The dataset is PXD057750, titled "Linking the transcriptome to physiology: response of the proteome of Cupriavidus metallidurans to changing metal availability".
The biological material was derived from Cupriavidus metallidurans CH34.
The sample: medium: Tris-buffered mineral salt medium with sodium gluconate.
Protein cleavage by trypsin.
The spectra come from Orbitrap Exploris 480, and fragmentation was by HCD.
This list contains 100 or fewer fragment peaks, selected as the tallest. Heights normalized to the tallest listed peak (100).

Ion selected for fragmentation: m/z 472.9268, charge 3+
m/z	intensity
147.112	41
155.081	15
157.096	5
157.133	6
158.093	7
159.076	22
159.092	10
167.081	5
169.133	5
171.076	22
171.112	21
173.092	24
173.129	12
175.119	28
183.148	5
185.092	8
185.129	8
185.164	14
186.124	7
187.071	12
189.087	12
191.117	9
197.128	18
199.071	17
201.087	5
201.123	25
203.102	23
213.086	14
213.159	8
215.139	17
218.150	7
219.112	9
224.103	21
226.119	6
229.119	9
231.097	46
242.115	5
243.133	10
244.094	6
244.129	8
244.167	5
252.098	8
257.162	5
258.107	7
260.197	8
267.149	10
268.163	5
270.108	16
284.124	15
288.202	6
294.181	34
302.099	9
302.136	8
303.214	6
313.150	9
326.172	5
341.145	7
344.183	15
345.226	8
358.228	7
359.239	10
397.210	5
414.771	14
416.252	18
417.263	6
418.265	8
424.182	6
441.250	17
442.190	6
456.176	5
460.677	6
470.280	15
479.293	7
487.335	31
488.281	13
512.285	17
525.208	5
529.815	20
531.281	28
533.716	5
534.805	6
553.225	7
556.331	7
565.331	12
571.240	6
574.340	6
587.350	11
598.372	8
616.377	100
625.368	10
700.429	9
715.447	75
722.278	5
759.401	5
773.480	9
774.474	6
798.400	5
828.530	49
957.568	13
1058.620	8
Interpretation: ESAATELVEALRK - 99%
Molecular formula: C60H105N17O22
Theoretical neutral mass: 1415.7620 Da
Precursor error: -2.4 ppm
Share of listed intensity explained: 40%
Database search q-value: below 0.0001
Source protein: Two component transcriptional regulator, LuxR family (Rmet_4516, Q1LEP5)
Species: Cupriavidus metallidurans
Peak assignments: 147.112 y1 | 189.087 a2 | 199.071 b2-H2O | 226.119 int. AAT-H2O | 244.129 int. AAT | 244.167 y4++ | 270.108 b3-H2O | 284.124 int. ATE-H2O | 302.136 int. ATE | 303.214 y2 | 326.172 int. TEL-H2O | 341.145 b4-H2O | 344.183 int. TEL | 358.228 y6++ | 414.771 y7++ | 442.190 b5-H2O | 470.280 y8-H2O++ | 479.293 y8++ | 487.335 y4 | 529.815 y9++ | 556.331 y10-H2O++ | 565.331 y10++ | 571.240 b6-H2O | 598.372 y5-H2O | 616.377 y5 | 715.447 y6 | 828.530 y7 | 957.568 y8 | 1058.620 y9